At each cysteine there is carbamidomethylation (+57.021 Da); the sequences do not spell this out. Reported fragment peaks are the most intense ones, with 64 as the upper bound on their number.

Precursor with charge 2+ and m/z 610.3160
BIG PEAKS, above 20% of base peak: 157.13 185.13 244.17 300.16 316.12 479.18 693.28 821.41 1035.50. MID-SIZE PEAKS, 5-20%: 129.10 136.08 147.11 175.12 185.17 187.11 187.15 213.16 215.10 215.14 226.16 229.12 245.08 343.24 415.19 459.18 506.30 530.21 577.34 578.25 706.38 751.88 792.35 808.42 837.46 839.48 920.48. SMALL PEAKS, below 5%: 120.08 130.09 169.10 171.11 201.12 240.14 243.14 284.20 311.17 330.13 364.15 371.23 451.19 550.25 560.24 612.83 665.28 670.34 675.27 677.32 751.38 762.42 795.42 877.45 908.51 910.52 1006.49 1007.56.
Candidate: ALDVDEAYVPK 99%
PTMs: none
Molecular formula: C55H86N12O19
Precursor error: +3.5 ppm
Share of listed intensity explained: 69%
Measured neutral mass: 1218.617 Da
Peptide ends: one end was not made by the enzyme
Order not fixed by the main ion series: A1-L2
Marked peaks:
* 129.10 = y1-H2O
* 130.09 = y1-NH3
* 136.08 = Imm-Y
* 147.11 = y1
* 157.13 = a2
* 185.13 = b2
* 187.11 = int(DV-CO)
* 201.12 = int(LD-CO)
* 215.10 = int(DV)
* 226.16 = y2-H2O
* 229.12 = int(LD)
* 244.17 = y2
* 245.08 = int(DE)
* 300.16 = b3
* 316.12 = int(DEA)
* 330.13 = int(DVD)
* 343.24 = y3
* 364.15 = int(EAY)
* 415.19 = int(VDEA)
* 459.18 = int(DVDE)
* 479.18 = int(DEAY)
* 506.30 = y4
* 577.34 = y5
* 706.38 = y6
* 821.41 = y7
* 920.48 = y8
* 1035.50 = y9

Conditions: Sample: Zalophus californianus. Proteomics of cerebrospinal fluid from stranded California sea lions to find candidate biomarkers of domoic acid toxicosis. Animals were grouped as acute toxicosis (n=8), chronic toxicosis (n=19) or no toxicosis (n=13), with 40 post-mortem CSF samples analysed label-free. Recorded for this sample: material: cerebrospinal fluid; setting: stranded animals in rehabilitation, collected post-mortem. Protease used: trypsin. Run on Orbitrap Fusion Lumos.